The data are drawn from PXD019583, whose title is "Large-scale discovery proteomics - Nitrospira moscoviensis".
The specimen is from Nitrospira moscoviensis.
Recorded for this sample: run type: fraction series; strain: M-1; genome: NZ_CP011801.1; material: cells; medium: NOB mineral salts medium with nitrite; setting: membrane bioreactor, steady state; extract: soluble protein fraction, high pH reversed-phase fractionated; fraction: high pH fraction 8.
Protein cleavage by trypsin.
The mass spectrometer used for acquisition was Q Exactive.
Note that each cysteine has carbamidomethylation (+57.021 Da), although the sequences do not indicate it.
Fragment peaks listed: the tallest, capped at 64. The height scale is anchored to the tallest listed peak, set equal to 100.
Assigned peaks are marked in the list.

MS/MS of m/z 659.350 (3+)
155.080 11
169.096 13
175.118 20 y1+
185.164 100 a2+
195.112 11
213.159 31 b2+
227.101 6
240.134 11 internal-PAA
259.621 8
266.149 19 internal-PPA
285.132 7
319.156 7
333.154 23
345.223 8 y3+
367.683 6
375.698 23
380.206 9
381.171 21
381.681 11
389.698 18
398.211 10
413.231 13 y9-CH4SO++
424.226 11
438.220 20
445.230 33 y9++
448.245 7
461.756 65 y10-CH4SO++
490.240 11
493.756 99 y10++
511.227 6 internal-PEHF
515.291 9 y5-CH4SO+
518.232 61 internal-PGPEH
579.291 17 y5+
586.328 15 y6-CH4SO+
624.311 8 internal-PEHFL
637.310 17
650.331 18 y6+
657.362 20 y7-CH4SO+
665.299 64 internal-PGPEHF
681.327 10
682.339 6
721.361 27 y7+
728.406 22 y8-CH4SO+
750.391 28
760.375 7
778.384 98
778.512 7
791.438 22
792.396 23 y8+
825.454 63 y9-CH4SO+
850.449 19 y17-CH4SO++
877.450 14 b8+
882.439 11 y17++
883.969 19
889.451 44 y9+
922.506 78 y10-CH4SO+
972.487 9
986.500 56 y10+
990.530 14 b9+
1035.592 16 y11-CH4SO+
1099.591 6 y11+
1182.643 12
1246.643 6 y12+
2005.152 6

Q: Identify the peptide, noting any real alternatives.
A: {"VLPGPEHFLPPAAASM[Oxidation]GIR": "confident"}

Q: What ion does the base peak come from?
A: Identity of m/z 185.164: a2+ - the first 2 residues (VL), charge 1+, minus CO.

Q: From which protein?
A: Pyruvate:ferredoxin oxidoreductase delta subunit (PorD) (porD, A0A0K2G8I3), residues 6 to 24.